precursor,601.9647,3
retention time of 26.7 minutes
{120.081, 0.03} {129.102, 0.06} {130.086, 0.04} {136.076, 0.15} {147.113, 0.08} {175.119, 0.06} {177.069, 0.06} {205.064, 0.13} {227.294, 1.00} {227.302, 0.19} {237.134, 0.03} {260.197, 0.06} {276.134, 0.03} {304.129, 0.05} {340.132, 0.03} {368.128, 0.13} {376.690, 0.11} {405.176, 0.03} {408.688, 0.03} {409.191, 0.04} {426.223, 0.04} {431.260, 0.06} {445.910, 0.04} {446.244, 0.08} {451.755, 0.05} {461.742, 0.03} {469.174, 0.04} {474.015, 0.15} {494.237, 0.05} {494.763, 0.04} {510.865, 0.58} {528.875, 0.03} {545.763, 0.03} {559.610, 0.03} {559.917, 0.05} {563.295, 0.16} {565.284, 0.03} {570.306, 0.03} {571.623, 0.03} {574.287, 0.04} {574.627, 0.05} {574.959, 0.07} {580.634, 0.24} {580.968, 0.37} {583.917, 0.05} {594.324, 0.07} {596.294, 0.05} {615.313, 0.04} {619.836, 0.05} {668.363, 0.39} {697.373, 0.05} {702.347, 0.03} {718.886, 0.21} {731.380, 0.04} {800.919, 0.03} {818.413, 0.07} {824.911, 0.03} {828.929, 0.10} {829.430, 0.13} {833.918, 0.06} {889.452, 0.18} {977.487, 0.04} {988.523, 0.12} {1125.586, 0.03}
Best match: M(+15.99)GYTPLHVASHYGNIK 99%
Formula: C81H122N22O23S
Monoisotopic mass: 1802.8774 Da
Mass error: -2.8 ppm
Share of listed intensity explained: 50%
Bonds covered: 14 of 15
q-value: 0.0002
Assigned peaks: 147.11 = y1 | 260.20 = y2 | 431.26 = y4 | 594.32 = y5 | 731.38 = y6 | 818.41 = y7 | 889.45 = y8 | 988.52 = y9 | 494.76 = y9^2 | 1125.59 = y10 | 563.30 = y10^2 | 619.84 = y11^2 | 668.36 = y12^2 | 718.89 = y13^2 | 828.93 = y15^2 | 205.06 = b2 | 368.13 = b3 | 469.17 = b4 | 408.69 = b7^2 | 129.10 = y1-H2O | 130.09 = y1-NH3 | 304.13 = b3-CH4SO | 405.18 = b4-CH4SO | 615.31 = b6-CH4SO | 177.07 = a2 | 340.13 = a3 | 580.63 = precursor-CH4SO^3 | 596.29 = precursor-NH3^3 | 136.08 = immonium Y | 580.97 = precursor-CH4SO^3 iso1 | 829.43 = y15^2 iso1

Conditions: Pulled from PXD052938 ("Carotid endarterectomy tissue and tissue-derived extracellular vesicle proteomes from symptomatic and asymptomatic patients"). Taxon: Homo sapiens. The peptides result from digestion with trypsin. The spectra come from Orbitrap Exploris 480, and fragmentation was by HCD.